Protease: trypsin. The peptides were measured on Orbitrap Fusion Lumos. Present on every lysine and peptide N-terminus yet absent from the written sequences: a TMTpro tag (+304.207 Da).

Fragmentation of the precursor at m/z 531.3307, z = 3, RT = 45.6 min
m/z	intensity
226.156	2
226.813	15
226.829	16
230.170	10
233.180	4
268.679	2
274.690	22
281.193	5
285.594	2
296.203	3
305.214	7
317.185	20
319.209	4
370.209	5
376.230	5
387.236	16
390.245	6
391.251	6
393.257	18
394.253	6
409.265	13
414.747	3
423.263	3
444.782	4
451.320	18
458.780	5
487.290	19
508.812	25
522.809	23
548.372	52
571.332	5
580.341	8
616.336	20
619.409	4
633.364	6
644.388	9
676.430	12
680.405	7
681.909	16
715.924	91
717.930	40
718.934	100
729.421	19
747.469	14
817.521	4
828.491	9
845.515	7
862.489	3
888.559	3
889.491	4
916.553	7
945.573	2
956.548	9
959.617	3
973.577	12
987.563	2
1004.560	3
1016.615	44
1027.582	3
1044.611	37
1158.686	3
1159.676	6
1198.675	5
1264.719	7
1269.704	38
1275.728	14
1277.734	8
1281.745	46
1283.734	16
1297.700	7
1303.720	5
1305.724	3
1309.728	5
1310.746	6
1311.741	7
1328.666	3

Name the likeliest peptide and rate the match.
GRDLVAGAPK
Match probability: 0.99

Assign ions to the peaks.
274.69 -> y2++ | 305.21 -> cleaved tag | 317.19 -> b3++ | 414.75 -> b5-NH3++ | 423.26 -> b5++ | 451.32 -> y1 | 458.78 -> b6++ | 487.29 -> b7++ | 522.81 -> b8++ | 548.37 -> y2 | 571.33 -> b9++ | 616.34 -> b3-NH3 | 619.41 -> y3 | 633.36 -> b3 | 676.43 -> y4 | 729.42 -> b4-NH3 | 747.47 -> y5 | 817.52 -> a5 | 828.49 -> b5-NH3 | 845.52 -> b5 | 888.56 -> a6 | 916.55 -> b6 | 945.57 -> a7 | 956.55 -> b7-NH3 | 959.62 -> y7 | 973.58 -> b7 | 1016.62 -> a8 | 1027.58 -> b8-NH3 | 1044.61 -> b8

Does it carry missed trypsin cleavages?
The sequence shows 1: after R2.

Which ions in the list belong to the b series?
b3, b5, b6, b7, b8 and b9.

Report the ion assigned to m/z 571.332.
The signal at m/z 571.332 corresponds to b9++, namely the first 9 residues (GRDLVAGAP), charge 2+.

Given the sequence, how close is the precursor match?
Calculation gives m/z 531.3307, hence an error of 0.0 ppm.